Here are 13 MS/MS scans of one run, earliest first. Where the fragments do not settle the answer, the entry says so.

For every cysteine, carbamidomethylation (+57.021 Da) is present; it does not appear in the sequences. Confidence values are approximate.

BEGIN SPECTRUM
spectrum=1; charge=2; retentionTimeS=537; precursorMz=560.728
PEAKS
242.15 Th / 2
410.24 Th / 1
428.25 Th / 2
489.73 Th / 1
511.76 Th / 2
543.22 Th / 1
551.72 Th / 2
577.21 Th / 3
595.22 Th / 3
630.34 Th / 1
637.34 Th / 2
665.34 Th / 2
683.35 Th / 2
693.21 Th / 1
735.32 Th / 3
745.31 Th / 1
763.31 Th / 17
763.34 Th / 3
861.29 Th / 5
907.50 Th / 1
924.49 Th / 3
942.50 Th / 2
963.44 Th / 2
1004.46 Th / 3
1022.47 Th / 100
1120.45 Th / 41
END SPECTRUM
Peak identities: no ion series assigned
Sequences that fit: no reliable match
Precursor neutral mass: 1119.441 Da

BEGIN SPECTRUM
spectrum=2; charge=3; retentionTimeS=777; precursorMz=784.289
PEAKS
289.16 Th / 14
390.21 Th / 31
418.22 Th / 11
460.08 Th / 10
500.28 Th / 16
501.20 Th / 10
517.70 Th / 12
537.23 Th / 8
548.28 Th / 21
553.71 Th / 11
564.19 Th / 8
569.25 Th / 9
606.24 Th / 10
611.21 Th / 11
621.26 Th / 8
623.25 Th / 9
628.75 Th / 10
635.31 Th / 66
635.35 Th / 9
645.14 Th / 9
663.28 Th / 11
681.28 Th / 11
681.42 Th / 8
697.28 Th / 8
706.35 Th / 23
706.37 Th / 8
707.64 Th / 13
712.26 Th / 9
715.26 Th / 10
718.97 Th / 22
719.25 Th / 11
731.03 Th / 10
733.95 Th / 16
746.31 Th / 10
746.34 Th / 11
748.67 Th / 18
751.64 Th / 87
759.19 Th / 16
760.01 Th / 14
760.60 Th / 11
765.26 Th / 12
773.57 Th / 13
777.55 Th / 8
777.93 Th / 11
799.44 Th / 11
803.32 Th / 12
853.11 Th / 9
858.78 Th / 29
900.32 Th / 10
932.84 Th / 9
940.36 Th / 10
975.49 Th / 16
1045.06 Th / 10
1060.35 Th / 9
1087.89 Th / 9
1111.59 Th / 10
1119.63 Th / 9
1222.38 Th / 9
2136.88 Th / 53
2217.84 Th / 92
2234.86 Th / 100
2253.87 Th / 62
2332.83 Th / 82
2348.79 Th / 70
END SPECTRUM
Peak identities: 289.16 y3 | 390.21 y4 | 548.28 y6 | 635.31 y7 | 706.35 y8 | 501.20 y10^2 | 900.32 y17^2 | 681.28 b6 | 940.36 b9 | 1222.38 b11 | 858.78 b15^2 | 1060.35 b20^2 | 663.28 b6-H2O | 751.64 parent-H3PO4^3
Sequences that fit:
1. HLDGEEDGSS[+79.9663]DQS[+79.9663]QASGTTGGR (confidence 0.90)
2. HLDGEEDGS[+79.9663]SDQS[+79.9663]QASGTTGGR (confidence 0.10)
Positional isomers that this scan does not fully resolve.
Taxon: Homo sapiens; Precursor neutral mass: 2349.845 Da

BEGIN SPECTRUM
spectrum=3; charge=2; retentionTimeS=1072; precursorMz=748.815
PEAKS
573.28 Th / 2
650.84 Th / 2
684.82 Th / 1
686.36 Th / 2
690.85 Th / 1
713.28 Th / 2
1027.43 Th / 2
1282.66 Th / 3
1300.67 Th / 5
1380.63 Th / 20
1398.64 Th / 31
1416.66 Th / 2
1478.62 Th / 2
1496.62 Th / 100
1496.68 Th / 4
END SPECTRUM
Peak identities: 713.28 y6 | 573.28 b5-H3PO4 | 686.36 b6-H3PO4 | 1027.43 b9-H3PO4 | 1496.62 parent
Sequences that fit:
1. RYPSS[+79.9663]ISSS[+79.9663]PQK (confidence 0.30)
2. RYPS[+79.9663]SISSS[+79.9663]PQK (confidence 0.25)
3. RYPSS[+79.9663]ISS[+79.9663]SPQK (confidence 0.10)
4. RYPSS[+79.9663]IS[+79.9663]SSPQK (confidence 0.10)
5. something unlisted (confidence 0.25)
Positional isomers that this scan does not fully resolve.
Precursor neutral mass: 1495.615 Da

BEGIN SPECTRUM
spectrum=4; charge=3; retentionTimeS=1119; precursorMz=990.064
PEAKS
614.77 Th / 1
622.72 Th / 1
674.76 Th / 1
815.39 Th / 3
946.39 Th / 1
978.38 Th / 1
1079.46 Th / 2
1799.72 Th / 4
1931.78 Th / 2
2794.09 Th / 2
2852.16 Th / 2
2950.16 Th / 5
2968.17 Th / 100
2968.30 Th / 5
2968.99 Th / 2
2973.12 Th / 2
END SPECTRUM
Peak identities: 2794.09 b25 | 2968.17 parent
Sequences that fit:
1. SSLSNNECGSLDKTS[+79.9663]PEM[+15.9949]SNSNNDER (confidence 0.25)
2. SSLSNNECGSLDKTSPEM[+15.9949]SNS[+79.9663]NNDER (confidence 0.10)
3. SSLSNNECGSLDKTSPEM[+15.9949]S[+79.9663]NSNNDER (confidence 0.10)
4. something unlisted (confidence 0.55)
Positional isomers that this scan does not fully resolve.
Precursor neutral mass: 2967.170 Da

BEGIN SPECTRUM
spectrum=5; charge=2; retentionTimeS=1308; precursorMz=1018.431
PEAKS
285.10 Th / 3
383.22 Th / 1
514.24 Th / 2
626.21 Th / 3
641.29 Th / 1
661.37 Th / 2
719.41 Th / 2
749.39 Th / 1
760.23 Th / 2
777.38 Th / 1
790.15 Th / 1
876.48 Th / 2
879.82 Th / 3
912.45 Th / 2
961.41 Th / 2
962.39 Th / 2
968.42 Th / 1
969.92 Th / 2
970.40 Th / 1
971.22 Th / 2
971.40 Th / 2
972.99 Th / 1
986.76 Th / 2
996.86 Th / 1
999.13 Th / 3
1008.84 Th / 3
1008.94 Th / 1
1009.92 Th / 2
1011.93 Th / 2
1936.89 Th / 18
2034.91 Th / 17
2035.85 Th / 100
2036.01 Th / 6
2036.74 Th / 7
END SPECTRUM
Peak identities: 661.37 y6 | 876.48 y9 | 961.41 y17^2 | 514.24 b4 | 1009.92 parent-NH3^2 | 2035.85 parent
Sequences that fit:
1. NRENS[+79.9663]PSS[+79.9663]QSAGLSSINK (confidence 0.20)
2. NRENS[+79.9663]PS[+79.9663]SQSAGLSSINK (confidence 0.10)
3. NRENSPS[+79.9663]S[+79.9663]QSAGLSSINK (confidence 0.05)
4. something unlisted (confidence 0.65)
Positional isomers that this scan does not fully resolve.
Precursor neutral mass: 2034.847 Da

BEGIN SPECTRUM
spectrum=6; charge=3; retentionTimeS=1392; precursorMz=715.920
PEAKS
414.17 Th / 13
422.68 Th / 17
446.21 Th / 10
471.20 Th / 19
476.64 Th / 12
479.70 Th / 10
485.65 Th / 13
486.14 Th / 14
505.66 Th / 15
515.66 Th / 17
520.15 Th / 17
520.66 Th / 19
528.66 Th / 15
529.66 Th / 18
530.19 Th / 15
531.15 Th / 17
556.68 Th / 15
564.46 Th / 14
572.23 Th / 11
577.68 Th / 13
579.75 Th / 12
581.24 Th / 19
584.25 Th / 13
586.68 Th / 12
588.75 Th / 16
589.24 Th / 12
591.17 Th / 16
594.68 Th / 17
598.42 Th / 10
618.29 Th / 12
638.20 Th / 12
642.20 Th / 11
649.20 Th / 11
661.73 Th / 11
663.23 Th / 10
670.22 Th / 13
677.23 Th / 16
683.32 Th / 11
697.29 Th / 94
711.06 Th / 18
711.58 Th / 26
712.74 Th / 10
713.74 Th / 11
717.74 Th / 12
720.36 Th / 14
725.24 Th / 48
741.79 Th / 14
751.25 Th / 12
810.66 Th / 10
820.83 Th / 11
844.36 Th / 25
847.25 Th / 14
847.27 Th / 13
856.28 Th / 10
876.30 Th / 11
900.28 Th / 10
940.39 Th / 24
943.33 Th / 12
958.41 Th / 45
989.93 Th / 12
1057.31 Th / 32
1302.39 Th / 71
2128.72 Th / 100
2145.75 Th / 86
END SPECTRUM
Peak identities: 697.29 y6 | 844.36 y7 | 422.68 y7^2 | 958.41 y8 | 479.70 y8^2 | 588.75 y10^2 | 670.22 b7 | 485.65 b9^2 | 1057.31 b10 | 594.68 b11^2 | 1302.39 b12 | 725.24 b13^2 | 414.17 y7-NH3^2 | 940.39 y8-H2O | 471.20 y8-NH3^2 | 579.75 y10-H2O^2 | 476.64 b9-H2O^2 | 520.15 b10-H2O^2 | 847.25 b15-NH3^2 | 2145.75 parent | 520.66 b10-H2O^2 isotope
Sequences that fit:
1. GGHMDDGGY[+79.9663]SMNFNM[+15.9949]SSSR (confidence 0.90)
Precursor neutral mass: 2144.738 Da

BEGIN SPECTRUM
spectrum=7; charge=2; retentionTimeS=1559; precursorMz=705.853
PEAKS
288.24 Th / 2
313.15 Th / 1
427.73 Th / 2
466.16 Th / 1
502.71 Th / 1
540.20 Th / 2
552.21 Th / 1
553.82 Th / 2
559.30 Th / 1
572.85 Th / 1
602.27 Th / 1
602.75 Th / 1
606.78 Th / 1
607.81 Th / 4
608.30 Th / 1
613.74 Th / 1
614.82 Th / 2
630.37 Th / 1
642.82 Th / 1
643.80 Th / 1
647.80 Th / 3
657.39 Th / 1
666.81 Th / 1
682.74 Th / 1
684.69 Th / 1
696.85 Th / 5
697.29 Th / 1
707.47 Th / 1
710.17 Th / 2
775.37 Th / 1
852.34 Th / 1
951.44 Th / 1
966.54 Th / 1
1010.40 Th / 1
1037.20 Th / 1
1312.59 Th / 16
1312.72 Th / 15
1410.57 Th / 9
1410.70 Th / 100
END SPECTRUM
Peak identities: no ion series assigned
Sequences that fit: unknown
Precursor neutral mass: 1409.691 Da

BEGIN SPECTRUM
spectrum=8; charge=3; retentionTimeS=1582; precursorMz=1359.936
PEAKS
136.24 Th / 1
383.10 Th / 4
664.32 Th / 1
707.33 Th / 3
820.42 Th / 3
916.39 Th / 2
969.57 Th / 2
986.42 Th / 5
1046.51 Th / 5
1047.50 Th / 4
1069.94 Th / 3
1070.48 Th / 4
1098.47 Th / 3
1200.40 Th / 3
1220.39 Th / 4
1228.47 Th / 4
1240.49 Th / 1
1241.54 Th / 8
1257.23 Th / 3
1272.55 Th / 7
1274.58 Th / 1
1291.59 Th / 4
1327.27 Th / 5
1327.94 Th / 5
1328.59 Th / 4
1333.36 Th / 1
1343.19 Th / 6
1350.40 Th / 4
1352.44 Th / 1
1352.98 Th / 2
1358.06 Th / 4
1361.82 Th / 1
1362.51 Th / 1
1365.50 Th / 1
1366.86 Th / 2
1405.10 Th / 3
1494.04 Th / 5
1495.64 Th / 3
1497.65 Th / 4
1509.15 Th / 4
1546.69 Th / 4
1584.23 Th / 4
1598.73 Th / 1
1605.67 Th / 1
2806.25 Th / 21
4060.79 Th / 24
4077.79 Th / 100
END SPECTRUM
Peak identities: 707.33 y6 | 820.42 y7 | 1046.51 y9 | 664.32 y12^2 | 1241.54 y22^2 | 2806.25 y25 | 1546.69 y28^2 | 986.42 b9 | 1272.55 b12 | 1497.65 b14 | 1605.67 y14-NH3 | 1509.15 y27-H2O^2 | 1327.27 parent-H3PO4^3 | 4077.79 parent | 383.10 internal SQS[+79.9663]
Sequences that fit:
1. NVQQDNSEAGTQPQVQTDAQQTSQS[+79.9663]PPSPELTSEENK (confidence 0.40)
2. NVQQDNSEAGTQPQVQTDAQQTSQSPPS[+79.9663]PELTSEENK (confidence 0.15)
3. something unlisted (confidence 0.45)
Positional isomers that this scan does not fully resolve.
Precursor neutral mass: 4076.786 Da

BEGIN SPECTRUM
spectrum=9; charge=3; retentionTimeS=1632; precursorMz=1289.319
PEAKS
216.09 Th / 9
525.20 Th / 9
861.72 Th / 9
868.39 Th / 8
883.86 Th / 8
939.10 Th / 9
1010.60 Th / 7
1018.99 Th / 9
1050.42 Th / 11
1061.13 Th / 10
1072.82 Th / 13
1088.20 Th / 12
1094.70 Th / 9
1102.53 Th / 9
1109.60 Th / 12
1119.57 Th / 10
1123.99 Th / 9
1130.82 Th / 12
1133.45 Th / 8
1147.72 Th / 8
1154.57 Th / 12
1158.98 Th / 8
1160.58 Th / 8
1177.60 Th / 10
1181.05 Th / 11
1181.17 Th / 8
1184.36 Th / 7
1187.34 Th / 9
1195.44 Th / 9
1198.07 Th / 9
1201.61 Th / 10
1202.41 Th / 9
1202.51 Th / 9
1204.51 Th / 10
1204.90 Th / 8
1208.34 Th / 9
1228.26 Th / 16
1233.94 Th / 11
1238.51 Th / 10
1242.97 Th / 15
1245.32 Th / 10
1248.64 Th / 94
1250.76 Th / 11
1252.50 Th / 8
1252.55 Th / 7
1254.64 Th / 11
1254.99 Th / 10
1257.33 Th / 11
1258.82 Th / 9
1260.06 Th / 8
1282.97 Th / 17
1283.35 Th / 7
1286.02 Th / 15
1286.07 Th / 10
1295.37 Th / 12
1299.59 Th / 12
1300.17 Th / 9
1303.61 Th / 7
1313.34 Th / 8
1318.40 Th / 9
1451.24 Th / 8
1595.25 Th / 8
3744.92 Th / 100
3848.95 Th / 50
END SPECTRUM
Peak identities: no ion series assigned
Sequences that fit: unassigned
Precursor neutral mass: 3864.935 Da

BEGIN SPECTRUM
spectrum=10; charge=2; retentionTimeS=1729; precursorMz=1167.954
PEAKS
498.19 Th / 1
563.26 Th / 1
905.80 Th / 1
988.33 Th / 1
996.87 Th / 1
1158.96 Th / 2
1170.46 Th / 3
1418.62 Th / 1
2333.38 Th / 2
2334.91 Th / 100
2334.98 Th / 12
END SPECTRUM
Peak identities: 1418.62 y13 | 988.33 b9 | 1158.96 parent-H2O^2 | 2334.91 parent
Sequences that fit:
1. TSDAPY[+79.9663]DSADDWSEHISSSGK (confidence 0.35)
2. TSDAPYDS[+79.9663]ADDWSEHISSSGK (confidence 0.10)
3. TS[+79.9663]DAPYDSADDWSEHISSSGK (confidence 0.10)
4. something unlisted (confidence 0.45)
Positional isomers that this scan does not fully resolve.
Precursor neutral mass: 2333.893 Da

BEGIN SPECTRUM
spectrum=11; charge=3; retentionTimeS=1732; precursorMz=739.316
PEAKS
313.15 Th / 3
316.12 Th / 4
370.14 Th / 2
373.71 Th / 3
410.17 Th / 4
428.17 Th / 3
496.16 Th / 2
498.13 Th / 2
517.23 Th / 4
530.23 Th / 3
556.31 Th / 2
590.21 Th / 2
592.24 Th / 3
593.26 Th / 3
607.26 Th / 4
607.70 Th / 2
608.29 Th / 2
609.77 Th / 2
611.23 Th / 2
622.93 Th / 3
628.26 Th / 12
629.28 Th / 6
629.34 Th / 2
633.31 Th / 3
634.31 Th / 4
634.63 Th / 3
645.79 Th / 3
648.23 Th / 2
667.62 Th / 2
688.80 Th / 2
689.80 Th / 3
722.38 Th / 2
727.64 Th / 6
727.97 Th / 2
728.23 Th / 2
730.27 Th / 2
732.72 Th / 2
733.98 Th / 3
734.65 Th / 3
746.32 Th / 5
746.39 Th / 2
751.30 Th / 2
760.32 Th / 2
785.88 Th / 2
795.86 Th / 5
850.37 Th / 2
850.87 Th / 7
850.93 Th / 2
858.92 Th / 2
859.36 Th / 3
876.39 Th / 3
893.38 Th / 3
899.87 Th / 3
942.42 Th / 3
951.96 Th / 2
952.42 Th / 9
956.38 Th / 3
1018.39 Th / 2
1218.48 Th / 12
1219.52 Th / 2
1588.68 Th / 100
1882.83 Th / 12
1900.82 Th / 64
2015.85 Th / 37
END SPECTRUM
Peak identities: 633.31 y5 | 746.39 y6 | 373.71 y6^2 | 609.77 y10^2 | 688.80 y12^2 | 746.32 y13^2 | 1588.68 y14 | 1900.82 y17 | 2015.85 y18 | 316.12 b3 | 628.26 b6 | 850.37 y15-NH3^2 | 893.38 y16-H2O^2 | 1882.83 y17-H2O | 611.23 b6-NH3 | 313.15 internal PSQ | 428.17 internal DPSQ
Sequences that fit:
1. AEDPSQPDSAGY[+79.9663]TALHYASR (confidence 0.90)
Taxon: Homo sapiens; Precursor neutral mass: 2214.926 Da

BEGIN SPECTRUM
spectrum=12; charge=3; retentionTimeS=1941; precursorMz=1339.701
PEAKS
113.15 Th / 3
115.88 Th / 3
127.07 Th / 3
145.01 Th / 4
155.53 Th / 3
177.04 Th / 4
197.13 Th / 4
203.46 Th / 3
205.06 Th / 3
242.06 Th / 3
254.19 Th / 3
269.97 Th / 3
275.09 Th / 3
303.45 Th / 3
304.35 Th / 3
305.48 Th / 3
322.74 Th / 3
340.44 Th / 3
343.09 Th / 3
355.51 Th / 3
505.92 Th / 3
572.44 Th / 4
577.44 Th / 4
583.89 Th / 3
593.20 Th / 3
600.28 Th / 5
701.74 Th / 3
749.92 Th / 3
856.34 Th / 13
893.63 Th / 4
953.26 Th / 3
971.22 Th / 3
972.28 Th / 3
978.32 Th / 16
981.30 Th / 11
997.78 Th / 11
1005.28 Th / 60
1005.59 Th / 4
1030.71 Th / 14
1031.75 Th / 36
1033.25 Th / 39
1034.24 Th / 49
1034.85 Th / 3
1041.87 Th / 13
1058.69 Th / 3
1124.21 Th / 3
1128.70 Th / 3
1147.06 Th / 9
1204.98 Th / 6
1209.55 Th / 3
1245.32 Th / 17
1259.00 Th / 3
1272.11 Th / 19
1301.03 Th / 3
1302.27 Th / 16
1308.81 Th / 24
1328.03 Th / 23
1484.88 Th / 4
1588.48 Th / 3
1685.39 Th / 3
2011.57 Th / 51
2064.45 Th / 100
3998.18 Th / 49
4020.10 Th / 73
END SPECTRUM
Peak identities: no ion series assigned
Sequences that fit: no confident match
Precursor neutral mass: 4016.081 Da

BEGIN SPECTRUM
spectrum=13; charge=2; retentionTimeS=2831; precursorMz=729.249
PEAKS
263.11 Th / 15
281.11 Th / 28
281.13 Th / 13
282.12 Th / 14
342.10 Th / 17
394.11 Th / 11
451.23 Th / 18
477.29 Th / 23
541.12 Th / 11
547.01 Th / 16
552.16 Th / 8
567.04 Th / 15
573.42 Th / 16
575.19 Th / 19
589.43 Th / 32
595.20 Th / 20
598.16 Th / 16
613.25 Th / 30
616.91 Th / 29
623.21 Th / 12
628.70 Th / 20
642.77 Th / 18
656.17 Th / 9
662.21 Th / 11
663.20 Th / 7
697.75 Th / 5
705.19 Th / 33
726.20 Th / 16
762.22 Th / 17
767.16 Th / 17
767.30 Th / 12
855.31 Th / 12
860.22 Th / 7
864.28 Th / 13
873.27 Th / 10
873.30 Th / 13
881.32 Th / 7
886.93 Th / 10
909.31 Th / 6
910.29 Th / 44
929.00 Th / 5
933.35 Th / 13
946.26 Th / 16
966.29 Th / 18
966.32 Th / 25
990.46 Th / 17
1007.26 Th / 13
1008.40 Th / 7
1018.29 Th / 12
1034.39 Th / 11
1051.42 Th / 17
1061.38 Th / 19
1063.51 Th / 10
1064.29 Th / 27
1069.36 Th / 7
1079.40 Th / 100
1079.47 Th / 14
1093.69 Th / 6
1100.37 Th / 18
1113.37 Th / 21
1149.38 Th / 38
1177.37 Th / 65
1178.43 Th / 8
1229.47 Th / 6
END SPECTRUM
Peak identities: no ion series assigned
Sequences that fit: no confident match
Precursor neutral mass: 1456.483 Da

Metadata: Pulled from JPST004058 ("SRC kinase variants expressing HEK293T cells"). Organism(s): Homo sapiens. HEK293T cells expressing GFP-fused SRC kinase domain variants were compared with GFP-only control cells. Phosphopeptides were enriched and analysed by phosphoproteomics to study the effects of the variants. The sample: strain: HEK293T; material: cell lysate; extract: TiO2 phosphopeptide enrichment. Protein cleavage by trypsin.